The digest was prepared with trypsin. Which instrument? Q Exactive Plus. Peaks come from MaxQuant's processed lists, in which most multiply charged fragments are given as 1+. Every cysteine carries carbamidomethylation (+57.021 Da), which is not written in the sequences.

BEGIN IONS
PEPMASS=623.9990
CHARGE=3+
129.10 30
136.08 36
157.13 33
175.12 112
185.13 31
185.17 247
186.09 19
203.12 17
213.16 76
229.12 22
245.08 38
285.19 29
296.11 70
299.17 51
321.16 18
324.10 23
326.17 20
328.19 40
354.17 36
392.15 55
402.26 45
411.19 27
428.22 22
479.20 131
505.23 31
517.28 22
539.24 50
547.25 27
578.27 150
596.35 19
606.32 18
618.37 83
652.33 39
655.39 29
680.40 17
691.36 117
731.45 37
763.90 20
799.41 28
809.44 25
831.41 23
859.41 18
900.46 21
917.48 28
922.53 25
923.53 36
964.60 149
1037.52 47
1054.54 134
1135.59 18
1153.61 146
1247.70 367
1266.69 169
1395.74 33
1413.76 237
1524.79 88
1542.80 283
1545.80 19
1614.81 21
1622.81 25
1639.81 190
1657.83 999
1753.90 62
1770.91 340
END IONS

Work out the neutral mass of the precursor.
Neutral mass: 1868.975 Da; formula: (m/z − 1.00728) × 3.

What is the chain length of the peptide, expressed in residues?
Its length is 16 residues.

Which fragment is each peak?
175.12 = y_1 | 185.17 = a_2 | 213.16 = b_2 | 229.12 = internal LD | 245.08 = internal DE | 328.19 = b_3 | 392.15 = internal DEF | 402.26 = y_3 | 505.23 = internal LDEF | 517.28 = y_4 | 799.41 = y_7-NH3 | 900.46 = y_8-NH3 | 917.48 = y_8 | 1037.52 = y_9-NH3 | 1135.59 = y_10-H2O | 1153.61 = y_10 | 1266.69 = y_11 | 1395.74 = y_12-H2O | 1413.76 = y_12 | 1524.79 = y_13-H2O | 1542.80 = y_13 | 1639.81 = y_14-H2O | 1657.83 = y_14 | 1753.90 = y_15-NH3 | 1770.91 = y_15

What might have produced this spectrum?
VLDEFIVHTLGEDARR (prob. 99%)

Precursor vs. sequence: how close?
The calculated m/z equals 623.9988; accordingly, the error equals +0.4 ppm.

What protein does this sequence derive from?
Pyrimidine/purine nucleotide 5'-monophosphate nucleosidase (TUM16652_20100, A0ABD0BPH4), residues 298 to 313 (not unique: other genes encoding it, 1).

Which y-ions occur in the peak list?
y1, y3, y4, y8, y10, y11, y12, y13, y14 and y15.

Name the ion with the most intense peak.
Peak at m/z 1657.83, assigned y_14: the last 14 residues (DEFIVHTLGEDARR), charge 1+.